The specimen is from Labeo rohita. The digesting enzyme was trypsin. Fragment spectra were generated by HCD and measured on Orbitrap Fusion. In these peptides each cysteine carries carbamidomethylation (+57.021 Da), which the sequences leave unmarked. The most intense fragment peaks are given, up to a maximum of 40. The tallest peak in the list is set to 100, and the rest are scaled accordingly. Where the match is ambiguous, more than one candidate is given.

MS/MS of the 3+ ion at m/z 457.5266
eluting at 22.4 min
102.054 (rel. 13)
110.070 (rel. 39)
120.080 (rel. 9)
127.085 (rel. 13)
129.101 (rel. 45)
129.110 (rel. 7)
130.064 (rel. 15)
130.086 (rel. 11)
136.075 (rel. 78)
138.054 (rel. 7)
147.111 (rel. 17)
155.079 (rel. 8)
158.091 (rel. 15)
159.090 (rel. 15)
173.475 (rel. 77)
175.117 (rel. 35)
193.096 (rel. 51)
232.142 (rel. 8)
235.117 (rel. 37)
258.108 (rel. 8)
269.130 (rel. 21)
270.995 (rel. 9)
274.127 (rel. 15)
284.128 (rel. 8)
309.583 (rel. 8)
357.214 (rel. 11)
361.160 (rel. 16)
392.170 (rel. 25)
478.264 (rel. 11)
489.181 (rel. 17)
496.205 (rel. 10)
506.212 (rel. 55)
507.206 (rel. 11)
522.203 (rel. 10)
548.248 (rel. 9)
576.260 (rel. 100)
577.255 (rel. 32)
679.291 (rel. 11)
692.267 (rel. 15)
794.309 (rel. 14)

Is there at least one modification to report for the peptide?
No, none.

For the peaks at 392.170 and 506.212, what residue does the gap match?
That is a gap of 114.042, so it matches asparagine (N) (residue mass 114.043).

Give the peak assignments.
110.070 is immonium H | 158.091 is y1-17 | 159.090 is immonium W | 175.117 is y1 | 232.142 is y2 | 235.117 is b2 | 274.127 is b3-18 | 361.160 is b4-18 | 392.170 is y3 | 489.181 is y4-17 | 506.212 is y4 | 577.255 is y5 | 679.291 is b6 | 692.267 is y6 | 794.309 is b7

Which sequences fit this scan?
  HPGSWNDANCGR (prob. 0.99)